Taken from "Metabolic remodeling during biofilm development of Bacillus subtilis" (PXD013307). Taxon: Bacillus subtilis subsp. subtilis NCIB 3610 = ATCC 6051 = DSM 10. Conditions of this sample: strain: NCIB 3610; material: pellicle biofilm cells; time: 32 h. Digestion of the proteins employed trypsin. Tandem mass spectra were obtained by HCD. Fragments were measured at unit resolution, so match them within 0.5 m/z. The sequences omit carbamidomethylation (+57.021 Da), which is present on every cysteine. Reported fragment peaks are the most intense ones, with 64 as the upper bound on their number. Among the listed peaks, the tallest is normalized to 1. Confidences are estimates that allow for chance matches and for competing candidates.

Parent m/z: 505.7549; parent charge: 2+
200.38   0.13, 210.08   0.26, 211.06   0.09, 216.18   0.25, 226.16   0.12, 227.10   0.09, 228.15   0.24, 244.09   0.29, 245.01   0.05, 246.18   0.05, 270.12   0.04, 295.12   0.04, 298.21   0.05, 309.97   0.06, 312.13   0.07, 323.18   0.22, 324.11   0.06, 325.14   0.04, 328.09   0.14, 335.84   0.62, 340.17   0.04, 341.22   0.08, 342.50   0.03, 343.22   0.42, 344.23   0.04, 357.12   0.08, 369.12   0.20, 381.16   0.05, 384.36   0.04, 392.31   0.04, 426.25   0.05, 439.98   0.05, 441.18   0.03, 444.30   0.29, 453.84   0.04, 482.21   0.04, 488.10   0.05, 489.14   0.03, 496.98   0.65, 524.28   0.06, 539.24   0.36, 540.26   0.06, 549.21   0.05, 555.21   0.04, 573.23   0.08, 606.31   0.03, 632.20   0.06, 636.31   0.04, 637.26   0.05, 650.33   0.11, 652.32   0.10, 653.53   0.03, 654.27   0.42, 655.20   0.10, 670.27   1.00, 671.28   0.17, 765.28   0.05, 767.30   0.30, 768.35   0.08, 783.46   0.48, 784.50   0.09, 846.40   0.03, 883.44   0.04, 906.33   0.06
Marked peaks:
216.18,a2
226.16,b2-H2O
244.09,b2
270.12,y5^2
295.12,y2-NH3
312.13,y2
328.09,y6^2
340.17,b3-NH3
357.12,b3
369.12,y3
482.21,y4
496.98,precursor-H2O^2
539.24,y5
540.26,y5 13C
636.31,y6-H2O
637.26,y6-NH3
654.27,y6
655.20,y6 13C
767.30,y7
768.35,y7 13C
Interpretation: NEIDGIGHR (confidence 0.98)
Modified residues: none | Formula: C41H67N15O15 | Intensity explained: 37% | Backbone bonds with an ion: 6 of 8 | From protein: Acetate kinase (ackA, P37877) | Protein positions: 81-89 | Species: Bacillus subtilis | Measured neutral mass: 1009.495 Da | Peptide ends: one end was not made by the enzyme | Order taken from the database: N1-E2, H8-R9